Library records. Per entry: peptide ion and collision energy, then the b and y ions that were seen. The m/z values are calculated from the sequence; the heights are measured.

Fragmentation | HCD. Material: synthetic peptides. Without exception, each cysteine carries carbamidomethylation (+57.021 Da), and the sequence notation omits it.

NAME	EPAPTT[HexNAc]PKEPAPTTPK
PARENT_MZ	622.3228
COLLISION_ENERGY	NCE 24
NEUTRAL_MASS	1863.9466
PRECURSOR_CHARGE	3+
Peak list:
[227.103,5] = b2,[244.166,42] = y2,[272.160,12] = y5(2+),[298.140,6] = b3
[345.213,4] = y3,[356.205,29] = y7(2+),[533.301,45] = y10(2+),[543.314,47] = y5
[685.364,5] = y11(2+),[711.404,60] = y7,[735.888,8] = y12(2+),[784.414,100] = y13(2+)
[819.933,64] = y14(2+),[840.446,7] = y8,[1065.594,20] = y10

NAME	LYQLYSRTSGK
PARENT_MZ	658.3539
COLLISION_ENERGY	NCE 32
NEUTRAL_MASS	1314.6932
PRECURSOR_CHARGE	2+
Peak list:
[147.113,6] = y1,[204.134,10] = y2,[277.155,35] = b2,[291.166,6] = y3
[392.214,5] = y4,[399.709,3] = y7(2+),[405.213,55] = b3,[456.251,3] = y8(2+)
[518.297,7] = b4,[520.280,39] = y9(2+),[548.315,7] = y5,[601.812,42] = y10(2+)
[635.347,42] = y6,[798.410,100] = y7,[911.495,99] = y8,[924.494,3] = b7
[1025.542,1] = b8,[1039.553,76] = y9,[1112.573,6] = b9,[1169.595,4] = b10
[1202.616,9] = y10

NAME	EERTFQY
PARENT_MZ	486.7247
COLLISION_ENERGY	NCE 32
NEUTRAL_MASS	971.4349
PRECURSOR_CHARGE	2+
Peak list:
[182.081,100] = y1,[258.624,1] = b4(2+),[310.140,3] = y2,[332.158,3] = b5(2+)
[415.194,13] = b3,[516.241,26] = b4,[663.310,56] = b5,[714.357,8] = y5
[791.368,57] = b6,[843.400,3] = y6

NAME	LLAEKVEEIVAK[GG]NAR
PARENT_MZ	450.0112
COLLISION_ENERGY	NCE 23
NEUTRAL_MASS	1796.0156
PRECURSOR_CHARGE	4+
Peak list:
[175.119,3] = y1,[227.175,19] = b2,[246.156,3] = y2,[301.672,4] = y4(2+)
[337.191,12] = y5(2+),[360.199,10] = y3,[386.725,11] = y6(2+),[443.267,3] = y7(2+)
[456.755,2] = b8(2+),[457.597,1] = y11(3+),[500.611,2] = y12(3+),[507.788,2] = y8(2+)
[513.297,2] = b9(2+),[524.290,100] = y13(3+),[561.984,36] = y14(3+),[602.337,10] = y4
[621.844,1] = y10(2+),[673.374,20] = y5,[685.891,4] = y11(2+),[750.412,1] = y12(2+)
[772.442,5] = y6,[785.931,1] = y13(2+),[912.504,6] = b8,[1025.588,2] = b9

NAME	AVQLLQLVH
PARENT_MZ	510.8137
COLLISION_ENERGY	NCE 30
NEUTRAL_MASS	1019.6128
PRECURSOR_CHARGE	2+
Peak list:
[156.077,71] = y1,[171.113,65] = b2,[248.648,2] = y4(2+),[255.145,43] = y2
[299.171,100] = b3,[305.190,15] = y5(2+),[368.229,50] = y3,[412.255,23] = b4
[425.761,12] = y7(2+),[475.295,3] = y8(2+),[496.288,41] = y4,[525.340,5] = b5
[609.372,78] = y5,[653.398,2] = b6,[722.456,71] = y6,[766.482,2] = b7
[850.515,40] = y7

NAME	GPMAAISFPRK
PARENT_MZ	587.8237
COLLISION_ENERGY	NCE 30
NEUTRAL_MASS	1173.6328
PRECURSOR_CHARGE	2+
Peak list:
[147.113,3] = y1,[155.081,39] = b2,[286.122,30] = b3,[303.214,2] = y2
[357.159,26] = b4,[400.267,17] = y3,[409.748,2] = y7(2+),[428.196,40] = b5
[445.266,12] = y8(2+),[510.787,3] = y9(2+),[541.280,13] = b6,[547.335,24] = y4
[559.313,11] = y10(2+),[628.312,3] = b7,[634.367,100] = y5,[747.451,81] = y6
[775.381,3] = b8,[818.488,95] = y7,[889.525,71] = y8,[1020.566,30] = y9

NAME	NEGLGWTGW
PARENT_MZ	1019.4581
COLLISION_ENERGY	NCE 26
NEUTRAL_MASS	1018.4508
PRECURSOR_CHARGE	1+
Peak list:
[205.097,11] = y1,[244.093,19] = b2,[262.119,10] = y2,[301.114,48] = b3
[363.166,55] = y3,[414.198,35] = b4,[471.220,36] = b5,[549.246,55] = y4
[606.267,54] = y5,[657.299,96] = b6,[719.351,23] = y6,[758.347,100] = b7
[776.373,82] = y7,[815.368,30] = b8,[905.415,18] = y8

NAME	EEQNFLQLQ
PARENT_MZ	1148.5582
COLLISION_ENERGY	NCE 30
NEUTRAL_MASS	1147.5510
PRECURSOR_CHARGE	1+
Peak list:
[147.076,40] = y1,[259.092,13] = b2,[260.160,39] = y2,[387.151,39] = b3
[388.219,20] = y3,[501.194,60] = b4,[501.303,14] = y4,[648.262,100] = b5
[761.346,40] = b6,[889.405,21] = b7,[1002.489,20] = b8

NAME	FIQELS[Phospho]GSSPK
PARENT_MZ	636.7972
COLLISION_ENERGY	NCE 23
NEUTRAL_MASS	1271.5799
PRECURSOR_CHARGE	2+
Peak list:
[147.113,7] = y1,[244.166,22] = y2,[261.160,72] = b2,[331.198,17] = y3
[378.170,4] = y7(2+),[389.218,41] = b3,[475.251,16] = y5,[506.721,100] = y9(2+)
[518.261,22] = b4,[563.263,13] = y10(2+),[631.345,12] = b5,[642.249,40] = y6
[755.333,26] = y7,[884.376,29] = y8,[1012.435,54] = y9

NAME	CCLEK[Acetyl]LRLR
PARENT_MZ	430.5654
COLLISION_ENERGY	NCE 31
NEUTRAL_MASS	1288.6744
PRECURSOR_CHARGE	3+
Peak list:
[175.119,14] = y1,[279.198,3] = y4(2+),[288.203,4] = y2,[321.069,4] = b2
[364.250,23] = y5(2+),[428.772,45] = y6(2+),[485.314,100] = y7(2+),[565.329,53] = y8(2+)